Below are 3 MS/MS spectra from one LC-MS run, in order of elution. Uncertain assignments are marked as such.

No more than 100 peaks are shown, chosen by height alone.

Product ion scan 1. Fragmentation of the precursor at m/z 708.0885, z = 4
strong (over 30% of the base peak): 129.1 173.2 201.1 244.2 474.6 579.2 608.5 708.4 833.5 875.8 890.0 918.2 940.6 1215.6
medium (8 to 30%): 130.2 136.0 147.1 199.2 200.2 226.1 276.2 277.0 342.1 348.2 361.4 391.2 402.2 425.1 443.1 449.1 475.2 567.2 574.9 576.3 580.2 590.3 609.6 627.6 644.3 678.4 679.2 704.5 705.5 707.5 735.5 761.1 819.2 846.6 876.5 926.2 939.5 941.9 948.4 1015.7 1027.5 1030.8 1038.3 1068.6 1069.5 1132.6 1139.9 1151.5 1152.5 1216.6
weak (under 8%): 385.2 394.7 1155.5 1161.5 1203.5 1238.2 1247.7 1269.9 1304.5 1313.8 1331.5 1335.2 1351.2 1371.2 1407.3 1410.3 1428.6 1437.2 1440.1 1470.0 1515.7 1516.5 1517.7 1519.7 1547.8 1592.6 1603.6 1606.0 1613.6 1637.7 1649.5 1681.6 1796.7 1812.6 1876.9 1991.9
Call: GAEMVAKTYQDYAVSTVPVSGDM(+31.99)HLK
Probability: 70%
Peak annotations: 147.1 (y(1)), 199.2 (y(3)++), 819.2 (y(7)), 918.2 (y(8)), 1015.7 (y(9)), 1215.6 (y(11)), 608.5 (y(11)++), 875.8 (y(16)++), 1351.2 (y(24)++), 129.1 (b(2)), 394.7 (b(8)++), 1428.6 (b(13)), 136.0 (immonium Y), 1216.6 (y(11) M+1)

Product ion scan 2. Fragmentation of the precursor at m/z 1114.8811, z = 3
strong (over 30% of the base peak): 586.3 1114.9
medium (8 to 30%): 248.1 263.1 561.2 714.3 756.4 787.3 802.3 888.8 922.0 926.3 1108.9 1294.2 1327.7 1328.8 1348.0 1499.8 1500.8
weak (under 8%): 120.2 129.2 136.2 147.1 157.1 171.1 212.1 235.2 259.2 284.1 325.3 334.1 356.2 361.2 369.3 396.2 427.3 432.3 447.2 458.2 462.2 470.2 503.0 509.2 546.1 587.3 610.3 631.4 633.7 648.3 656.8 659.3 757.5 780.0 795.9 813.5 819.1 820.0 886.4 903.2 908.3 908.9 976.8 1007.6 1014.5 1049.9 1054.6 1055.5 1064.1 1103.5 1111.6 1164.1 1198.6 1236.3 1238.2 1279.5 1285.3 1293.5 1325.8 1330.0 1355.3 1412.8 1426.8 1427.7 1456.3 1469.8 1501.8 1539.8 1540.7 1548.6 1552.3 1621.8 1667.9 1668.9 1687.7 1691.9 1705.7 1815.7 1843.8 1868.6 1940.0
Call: SGNFNKDEDSETFSFHPSVISFLPGGLAITK isolated at M+1
Probability: 20%
Other possibilities: SGNFN(+0.98)KDEDSETFSFHPSVISFLPGGLAITK (5%)
The extra dalton could be deamidation or an isotope peak.
Peak annotations (top candidate): 147.1 (y(1)), 248.1 (y(2)), 361.2 (y(3)), 432.3 (y(4)), 659.3 (y(7)), 756.4 (y(8)), 1103.5 (y(11)), 1499.8 (y(15)), 819.1 (y(16)++), 1348.0 (y(25)++), 259.2 (b(3)), 648.3 (b(6)), 1007.6 (b(9)), 780.0 (b(14)++), 1705.7 (b(15)), 922.0 (b(16)++), 1940.0 (b(17)), 1293.5 (b(23)++), 129.2 (y(1)-H2O), 1198.6 (y(12)-H2O), 1687.7 (b(15)-H2O), 1054.6 (b(19)-H2O++), 1108.9 (precursor-H2O+++), 120.2 (immonium F), 757.5 (y(8) M+1), 1500.8 (y(15) M+1)

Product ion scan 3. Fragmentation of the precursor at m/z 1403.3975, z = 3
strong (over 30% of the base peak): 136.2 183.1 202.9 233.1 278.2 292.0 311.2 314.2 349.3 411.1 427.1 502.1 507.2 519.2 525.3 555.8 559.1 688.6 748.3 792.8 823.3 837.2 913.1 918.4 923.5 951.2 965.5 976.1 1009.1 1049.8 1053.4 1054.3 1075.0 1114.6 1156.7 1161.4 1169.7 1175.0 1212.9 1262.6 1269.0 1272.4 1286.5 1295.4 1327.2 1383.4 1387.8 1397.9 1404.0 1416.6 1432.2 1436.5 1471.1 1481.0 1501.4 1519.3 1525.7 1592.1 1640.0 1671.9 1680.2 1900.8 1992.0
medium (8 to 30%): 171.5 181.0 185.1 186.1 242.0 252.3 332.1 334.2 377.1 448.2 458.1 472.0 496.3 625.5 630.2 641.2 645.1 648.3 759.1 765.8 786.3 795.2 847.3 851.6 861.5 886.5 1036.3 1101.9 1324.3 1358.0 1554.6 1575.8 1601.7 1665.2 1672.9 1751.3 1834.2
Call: QNAPIPLPVPFSLPTVPTPAAPISEPSTTTAPEEEKPEEK isolated at M+1
Probability: 90%
Monoisotopic mass: 4206.1624 Da
Peak annotations: 502.1 (y(4)), 630.2 (y(5)), 1114.6 (y(9)), 1286.5 (y(11)), 1387.8 (y(12)), 1575.8 (y(14)), 1169.7 (y(22)++), 1269.0 (y(24)++), 913.1 (y(26)+++), 314.2 (b(3)), 411.1 (b(4)), 1671.9 (b(16)), 496.3 (a(5))

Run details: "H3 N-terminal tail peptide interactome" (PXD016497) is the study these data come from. Organism of origin: Xenopus laevis. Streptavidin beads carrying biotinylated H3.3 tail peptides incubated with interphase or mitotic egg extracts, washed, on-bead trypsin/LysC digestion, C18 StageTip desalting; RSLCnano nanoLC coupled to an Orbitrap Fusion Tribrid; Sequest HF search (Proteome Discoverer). Sample conditions: material: egg extract; extract: biotinylated H3.3 N-terminal tail peptide pull-down, streptavidin beads. The proteins underwent trypsin digestion. The data were collected using HCD fragmentation. Fragment masses are of low resolution, good to about 0.5 m/z.